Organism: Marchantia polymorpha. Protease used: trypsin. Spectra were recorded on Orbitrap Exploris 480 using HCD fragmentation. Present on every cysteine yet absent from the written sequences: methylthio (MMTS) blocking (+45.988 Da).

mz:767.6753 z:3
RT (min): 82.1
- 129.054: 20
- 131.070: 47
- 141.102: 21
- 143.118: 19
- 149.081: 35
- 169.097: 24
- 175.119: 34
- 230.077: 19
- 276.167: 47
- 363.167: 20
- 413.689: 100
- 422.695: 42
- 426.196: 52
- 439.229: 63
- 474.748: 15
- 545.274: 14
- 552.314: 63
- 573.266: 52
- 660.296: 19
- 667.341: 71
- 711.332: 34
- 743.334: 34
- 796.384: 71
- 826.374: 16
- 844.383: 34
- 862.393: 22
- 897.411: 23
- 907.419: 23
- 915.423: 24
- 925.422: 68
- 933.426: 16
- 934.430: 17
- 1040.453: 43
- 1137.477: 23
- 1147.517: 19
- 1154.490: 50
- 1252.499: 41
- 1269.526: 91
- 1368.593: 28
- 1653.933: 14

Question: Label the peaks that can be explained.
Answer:
ion	m/z
a2	141.102
b2	169.097
y1	175.119
DN internal	230.077
y2	276.167
b5	426.196
y3	439.229
a6	545.274
y4	552.314
b6	573.266
b7	660.296
y5	667.341
b8-H2O	743.334
y6	796.384
b9-H2O	844.383
b9	862.393
y7-H2O	907.419
b10-H2O	915.423
y7	925.422
b10	933.426
b10+i	934.430
y8	1040.453
y9-NH3	1137.477
b12	1147.517
y9	1154.490
y10-NH3	1252.499
y10	1269.526
y11	1368.593

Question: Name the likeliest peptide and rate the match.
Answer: PAAGEFSTTAVDNDEEDLYTR, probability 0.99

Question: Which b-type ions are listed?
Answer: b2, b5, b6, b7, b9, b10 and b12.